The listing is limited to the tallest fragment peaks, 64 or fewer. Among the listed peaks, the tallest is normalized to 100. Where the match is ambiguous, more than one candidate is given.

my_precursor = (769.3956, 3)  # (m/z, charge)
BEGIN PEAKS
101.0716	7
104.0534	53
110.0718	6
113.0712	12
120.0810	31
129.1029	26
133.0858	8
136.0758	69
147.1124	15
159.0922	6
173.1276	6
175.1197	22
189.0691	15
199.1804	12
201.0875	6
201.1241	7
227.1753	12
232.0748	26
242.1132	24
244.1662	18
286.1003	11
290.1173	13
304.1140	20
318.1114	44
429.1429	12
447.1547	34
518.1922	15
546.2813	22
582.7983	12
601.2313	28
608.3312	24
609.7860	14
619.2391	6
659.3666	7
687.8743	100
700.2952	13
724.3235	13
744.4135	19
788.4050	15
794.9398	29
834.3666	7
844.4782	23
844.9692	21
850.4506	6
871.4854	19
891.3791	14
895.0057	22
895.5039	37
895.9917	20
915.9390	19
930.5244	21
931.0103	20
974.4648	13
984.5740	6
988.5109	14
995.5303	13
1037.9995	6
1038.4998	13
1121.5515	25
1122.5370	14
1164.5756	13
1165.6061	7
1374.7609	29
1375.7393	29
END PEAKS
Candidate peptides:
1) (ac)-SGMEATVTIPIWQNKPHGAAR, 99%
Modifications: acetylation on the N-terminus
Monoisotopic mass: 2305.1637 Da
Error: +0.5 ppm
Matched intensity: 49%
Backbone bonds with an ion: 11 of 20
From protein: Mitochondrial fission regulator 1-like (MTFR1L, Q9H019)
Residues: 2-22
Protein's organism: Homo sapiens
Order taken from the database: S1-M3, P10-I11, W12-Q13, N14-K15, P16-A20
Peaks accounted for:
BEGIN PEAKS
101.0716	7 Imm-Q
104.0534	53 Imm-M
110.0718	6 Imm-H
113.0712	12 unassigned
120.0810	31 unassigned
129.1029	26 unassigned
133.0858	8 unassigned
136.0758	69 unassigned
147.1124	15 unassigned
159.0922	6 Imm-W
173.1276	6 int(TV-CO)
175.1197	22 y1
189.0691	15 int(GM)
199.1804	12 unassigned
201.0875	6 int(EA)
201.1241	7 int(TV)
227.1753	12 unassigned
232.0748	26 unassigned
242.1132	24 unassigned
244.1662	18 unassigned
286.1003	11 unassigned
290.1173	13 a3
304.1140	20 unassigned
318.1114	44 b3
429.1429	12 b4-H2O
447.1547	34 b4
518.1922	15 b5
546.2813	22 unassigned
582.7983	12 y10(2+)
601.2313	28 b6-H2O
608.3312	24 y6
609.7860	14 unassigned
619.2391	6 b6
659.3666	7 unassigned
687.8743	100 y12(2+)
700.2952	13 b7-H2O
724.3235	13 unassigned
744.4135	19 y13(2+)
788.4050	15 unassigned
794.9398	29 y14(2+)
834.3666	7 unassigned
844.4782	23 y15(2+)
844.9692	21 unassigned
850.4506	6 y8
871.4854	19 unassigned
891.3791	14 unassigned
895.0057	22 y16(2+)
895.5039	37 y16(2+) isotope
895.9917	20 unassigned
915.9390	19 unassigned
930.5244	21 y17(2+)
931.0103	20 unassigned
974.4648	13 unassigned
984.5740	6 unassigned
988.5109	14 unassigned
995.5303	13 unassigned
1037.9995	6 unassigned
1038.4998	13 unassigned
1121.5515	25 unassigned
1122.5370	14 unassigned
1164.5756	13 unassigned
1165.6061	7 unassigned
1374.7609	29 y12
1375.7393	29 unassigned
END PEAKS

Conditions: The sample originates from Homo sapiens. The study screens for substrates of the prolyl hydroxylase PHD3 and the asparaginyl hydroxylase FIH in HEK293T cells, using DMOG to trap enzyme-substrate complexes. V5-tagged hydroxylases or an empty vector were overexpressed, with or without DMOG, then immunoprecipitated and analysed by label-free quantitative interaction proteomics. Sample conditions: strain: HEK293T; medium: DMEM with 10% fetal calf serum and 2 mM glutamine; method: Q Exactive, HCD, label-free. Enzyme used for proteolysis: trypsin. Method used for fragmentation: HCD.